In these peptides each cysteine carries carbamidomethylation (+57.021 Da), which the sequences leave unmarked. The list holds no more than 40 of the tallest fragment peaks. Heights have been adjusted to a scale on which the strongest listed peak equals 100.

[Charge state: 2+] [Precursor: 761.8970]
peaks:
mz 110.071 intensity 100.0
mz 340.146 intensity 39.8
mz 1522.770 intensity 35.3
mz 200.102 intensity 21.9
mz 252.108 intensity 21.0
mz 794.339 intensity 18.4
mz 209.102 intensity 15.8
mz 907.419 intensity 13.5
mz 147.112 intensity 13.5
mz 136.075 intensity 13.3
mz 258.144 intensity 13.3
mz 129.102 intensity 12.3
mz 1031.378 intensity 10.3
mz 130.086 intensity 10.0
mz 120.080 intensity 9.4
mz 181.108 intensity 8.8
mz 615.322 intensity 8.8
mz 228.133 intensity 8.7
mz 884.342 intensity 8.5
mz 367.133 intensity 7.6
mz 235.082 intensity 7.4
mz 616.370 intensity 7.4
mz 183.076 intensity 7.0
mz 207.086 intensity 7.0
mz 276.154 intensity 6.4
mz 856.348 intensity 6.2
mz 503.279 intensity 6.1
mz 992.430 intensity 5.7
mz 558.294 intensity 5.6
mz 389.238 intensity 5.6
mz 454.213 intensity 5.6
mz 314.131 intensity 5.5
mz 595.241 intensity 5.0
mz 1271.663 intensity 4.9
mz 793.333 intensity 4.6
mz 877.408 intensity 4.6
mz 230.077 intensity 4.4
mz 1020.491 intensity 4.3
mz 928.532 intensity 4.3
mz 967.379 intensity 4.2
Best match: HNDLDAQIINLEK
Estimated confidence: 0.99
Mods: none
Formula: C65H107N19O23
Theoretical neutral mass: 1521.7787 Da
Matched intensity: 69%
Backbone bonds with an ion: 9 of 12
Precursor neutral mass: 1521.779 Da
Peak annotations: {"immonium H": 110.071, "y1-H2O": 129.102, "y1-NH3": 130.086, "y1": 147.112, "internal AQ": 200.102, "internal IN": 228.133, "internal ND": 230.077, "b2-NH3": 235.082, "b2": 252.108, "y2-H2O": 258.144, "y2": 276.154, "b3": 367.133, "y3": 389.238, "b8^2": 454.213, "y4": 503.279, "b5": 595.241, "b11-H2O^2": 615.322, "y5": 616.370, "b7": 794.339, "b8": 907.419, "y8": 928.532, "b9": 1020.491, "y11": 1271.663, "precursor": 1522.770}

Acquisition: The protease used was trypsin. The experiment used Q Exactive as its mass spectrometer. Fragment peaks have been charge-reduced to 1+ wherever their charge could be determined.